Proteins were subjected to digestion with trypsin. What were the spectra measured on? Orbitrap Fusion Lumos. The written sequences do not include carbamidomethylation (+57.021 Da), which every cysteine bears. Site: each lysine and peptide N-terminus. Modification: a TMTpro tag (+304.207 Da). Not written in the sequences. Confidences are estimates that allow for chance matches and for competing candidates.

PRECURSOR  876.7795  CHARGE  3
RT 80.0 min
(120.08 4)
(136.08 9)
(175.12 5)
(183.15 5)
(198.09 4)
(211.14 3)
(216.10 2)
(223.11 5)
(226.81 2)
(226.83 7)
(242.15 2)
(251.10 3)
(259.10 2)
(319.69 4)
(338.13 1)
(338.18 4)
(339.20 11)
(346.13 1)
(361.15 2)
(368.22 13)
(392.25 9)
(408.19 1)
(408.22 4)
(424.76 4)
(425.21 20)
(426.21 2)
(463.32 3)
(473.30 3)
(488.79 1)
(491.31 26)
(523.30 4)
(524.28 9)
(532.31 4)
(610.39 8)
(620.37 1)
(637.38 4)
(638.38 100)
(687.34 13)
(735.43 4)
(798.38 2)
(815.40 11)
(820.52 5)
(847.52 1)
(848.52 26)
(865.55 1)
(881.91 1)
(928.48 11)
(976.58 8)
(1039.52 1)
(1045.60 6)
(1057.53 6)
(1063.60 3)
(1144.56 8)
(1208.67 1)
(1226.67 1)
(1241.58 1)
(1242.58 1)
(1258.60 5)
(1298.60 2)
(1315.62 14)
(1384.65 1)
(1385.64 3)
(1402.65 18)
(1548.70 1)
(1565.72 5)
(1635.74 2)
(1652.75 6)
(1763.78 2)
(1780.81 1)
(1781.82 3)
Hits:
1. SVFPIQSYSGNSELQYVSYR [0.99]
Modifications: only the fixed ones | Elemental formula: C113[13C]7H179N27[15N]2O37 | Error: -1.0 ppm | Matched intensity: 88% | Backbone bonds with an ion: 19 of 19 | Residues the ladder does not order: none
Peak identities: b3 = 638.38, b2 = 491.31, b5 = 848.52, y3 = 425.21, y12 = 1402.65, y11 = 1315.62, y5 = 687.34, y6 = 815.40, y7 = 928.48, int. PIQ = 339.20, y4 = 524.28, b1 = 392.25, immonium Y = 136.08, a3 = 610.39, b6 = 976.58, y9 = 1144.56, y8 = 1057.53, y14 = 1652.75, b7-H2O = 1045.60, a5 = 820.52, int. SY-CO = 223.11, int. PI-CO = 183.15, y1 = 175.12, y10 = 1258.60, y13 = 1565.72, b4 = 735.43, int. QS-H2O = 198.09, immonium F = 120.08, y2 = 338.18, y12-NH3 = 1385.64, b7 = 1063.60, a2 = 463.32, int. PI = 211.14, b2-H2O = 473.30, int. SY = 251.10, y15 M+1 = 1781.82, int. QS = 216.10, y11-NH3 = 1298.60, int. IQ = 242.15, int. SGN = 259.10, y15-NH3 = 1763.78, y6-NH3 = 798.38, int. SGNS = 346.13, y15 = 1780.81, y3-NH3 = 408.19, int. SYS = 338.13, b8 = 1226.67, b3-H2O = 620.37, y13-NH3 = 1548.70, y12-H2O = 1384.65, y10-NH3 M+1 = 1242.58, y15-H2O²⁺ = 881.91, y10-NH3 = 1241.58, y8-H2O = 1039.52